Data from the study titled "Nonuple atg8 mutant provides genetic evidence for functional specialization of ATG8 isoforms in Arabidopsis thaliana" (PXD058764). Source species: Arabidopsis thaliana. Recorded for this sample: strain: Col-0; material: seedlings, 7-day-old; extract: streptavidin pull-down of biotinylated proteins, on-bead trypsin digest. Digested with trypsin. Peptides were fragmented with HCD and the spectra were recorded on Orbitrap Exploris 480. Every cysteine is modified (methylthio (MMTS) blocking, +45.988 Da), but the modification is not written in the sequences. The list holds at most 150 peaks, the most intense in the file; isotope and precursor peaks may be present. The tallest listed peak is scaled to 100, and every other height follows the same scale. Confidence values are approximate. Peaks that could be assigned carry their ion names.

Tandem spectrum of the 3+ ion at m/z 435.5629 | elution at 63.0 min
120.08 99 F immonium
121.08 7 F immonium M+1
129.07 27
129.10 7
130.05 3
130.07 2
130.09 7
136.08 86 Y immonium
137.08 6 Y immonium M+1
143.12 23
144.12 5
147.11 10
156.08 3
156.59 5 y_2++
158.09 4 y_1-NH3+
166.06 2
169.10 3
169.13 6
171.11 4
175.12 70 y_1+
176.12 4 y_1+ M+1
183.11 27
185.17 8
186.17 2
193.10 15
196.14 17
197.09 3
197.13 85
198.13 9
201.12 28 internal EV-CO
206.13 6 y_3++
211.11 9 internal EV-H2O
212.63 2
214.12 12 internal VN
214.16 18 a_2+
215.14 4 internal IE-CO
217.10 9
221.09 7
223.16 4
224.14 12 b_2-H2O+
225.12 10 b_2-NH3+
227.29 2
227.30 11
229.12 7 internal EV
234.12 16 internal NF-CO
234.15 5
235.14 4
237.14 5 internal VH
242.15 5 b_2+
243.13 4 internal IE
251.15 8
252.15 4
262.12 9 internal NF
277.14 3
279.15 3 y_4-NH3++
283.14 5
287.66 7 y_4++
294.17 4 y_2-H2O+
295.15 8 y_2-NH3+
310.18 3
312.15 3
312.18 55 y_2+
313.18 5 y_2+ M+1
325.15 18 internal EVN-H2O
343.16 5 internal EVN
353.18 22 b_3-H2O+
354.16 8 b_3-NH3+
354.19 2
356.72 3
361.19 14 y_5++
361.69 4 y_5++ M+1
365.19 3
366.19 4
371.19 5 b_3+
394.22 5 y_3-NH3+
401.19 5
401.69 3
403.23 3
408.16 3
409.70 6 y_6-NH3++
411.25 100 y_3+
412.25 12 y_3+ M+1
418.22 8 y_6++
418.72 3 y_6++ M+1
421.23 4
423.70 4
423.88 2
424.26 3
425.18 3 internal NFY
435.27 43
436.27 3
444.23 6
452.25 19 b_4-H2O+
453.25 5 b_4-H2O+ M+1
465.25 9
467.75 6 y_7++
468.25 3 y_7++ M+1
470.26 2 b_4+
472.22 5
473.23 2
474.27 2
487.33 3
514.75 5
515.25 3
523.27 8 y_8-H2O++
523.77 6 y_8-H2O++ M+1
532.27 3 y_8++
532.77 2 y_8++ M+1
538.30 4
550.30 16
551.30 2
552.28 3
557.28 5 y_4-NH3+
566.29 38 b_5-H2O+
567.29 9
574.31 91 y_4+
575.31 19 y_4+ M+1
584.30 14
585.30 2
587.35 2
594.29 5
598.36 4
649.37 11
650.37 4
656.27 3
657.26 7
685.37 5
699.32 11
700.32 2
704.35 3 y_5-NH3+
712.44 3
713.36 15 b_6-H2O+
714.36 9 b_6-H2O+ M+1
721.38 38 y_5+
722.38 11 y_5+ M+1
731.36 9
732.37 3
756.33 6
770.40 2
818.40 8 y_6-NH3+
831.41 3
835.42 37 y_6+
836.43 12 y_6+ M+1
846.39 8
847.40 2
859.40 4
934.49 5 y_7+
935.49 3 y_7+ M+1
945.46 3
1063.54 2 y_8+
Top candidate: QIEVNFYVHR (99%)
Calculated monoisotopic mass: 1303.6673 Da
Mass error: -0.3 ppm
Cleavages seen: 8 of 9
Precursor neutral mass: 1303.667 Da
Order taken from the database: Q1-I2